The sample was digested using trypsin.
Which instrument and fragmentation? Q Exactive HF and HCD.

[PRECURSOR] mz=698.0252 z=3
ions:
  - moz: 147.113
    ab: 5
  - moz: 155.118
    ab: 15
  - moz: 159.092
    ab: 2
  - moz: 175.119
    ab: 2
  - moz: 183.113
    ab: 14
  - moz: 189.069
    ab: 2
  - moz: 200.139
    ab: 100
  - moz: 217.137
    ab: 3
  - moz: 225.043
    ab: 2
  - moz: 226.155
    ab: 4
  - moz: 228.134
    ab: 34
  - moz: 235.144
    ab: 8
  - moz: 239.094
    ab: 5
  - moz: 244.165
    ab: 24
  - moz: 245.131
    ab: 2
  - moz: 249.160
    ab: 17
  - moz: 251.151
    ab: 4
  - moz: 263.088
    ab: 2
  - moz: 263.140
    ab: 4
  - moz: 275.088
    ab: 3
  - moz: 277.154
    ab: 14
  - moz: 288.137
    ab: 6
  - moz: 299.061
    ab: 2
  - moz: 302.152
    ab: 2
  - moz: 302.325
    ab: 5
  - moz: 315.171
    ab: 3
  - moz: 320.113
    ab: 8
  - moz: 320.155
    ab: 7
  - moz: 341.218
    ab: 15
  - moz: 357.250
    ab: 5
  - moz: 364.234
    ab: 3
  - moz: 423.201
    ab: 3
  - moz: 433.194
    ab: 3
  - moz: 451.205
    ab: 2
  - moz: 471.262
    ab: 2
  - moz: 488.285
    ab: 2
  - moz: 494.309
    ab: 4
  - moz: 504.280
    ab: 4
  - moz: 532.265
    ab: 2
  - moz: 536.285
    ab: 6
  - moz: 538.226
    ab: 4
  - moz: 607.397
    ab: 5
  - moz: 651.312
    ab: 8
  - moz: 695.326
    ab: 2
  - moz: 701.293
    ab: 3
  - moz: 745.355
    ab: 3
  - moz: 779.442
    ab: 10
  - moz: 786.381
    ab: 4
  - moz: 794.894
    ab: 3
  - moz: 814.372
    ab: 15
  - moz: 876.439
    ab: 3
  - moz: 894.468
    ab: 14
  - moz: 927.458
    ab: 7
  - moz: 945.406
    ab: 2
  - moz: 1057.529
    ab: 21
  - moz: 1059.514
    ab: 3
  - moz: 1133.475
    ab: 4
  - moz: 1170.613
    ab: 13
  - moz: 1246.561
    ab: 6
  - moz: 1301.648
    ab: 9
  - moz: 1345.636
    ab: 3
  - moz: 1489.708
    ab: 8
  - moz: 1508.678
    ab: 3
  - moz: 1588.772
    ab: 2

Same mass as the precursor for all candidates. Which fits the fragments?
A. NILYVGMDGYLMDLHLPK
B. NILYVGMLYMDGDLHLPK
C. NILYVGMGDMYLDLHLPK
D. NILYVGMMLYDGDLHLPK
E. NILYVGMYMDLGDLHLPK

Choose D, NILYVGMMLYDGDLHLPK.

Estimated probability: 0.99
Fragment matches:
  147.113 y_1
  189.069 internal GM
  200.139 a_2
  217.137 internal ML-CO
  226.155 y_2-H2O
  228.134 b_2
  235.144 internal YV-CO
  244.165 y_2
  245.131 internal ML
  249.160 internal LY-CO
  251.151 internal LH
  263.088 internal MM
  263.140 internal YV
  277.154 internal LY
  288.137 internal VGM
  341.218 b_3
  357.250 y_3
  364.234 internal LHL
  423.201 internal GDLH
  433.194 internal GMML
  494.309 y_4
  504.280 b_4
  607.397 y_5
  745.355 y_13++
  779.442 y_7
  786.381 y_14-NH3++
  794.894 y_14++
  876.439 y_15++
  894.468 y_8
  1057.529 y_9
  1170.613 y_10
  1301.648 y_11
  1489.708 y_13
  1588.772 y_14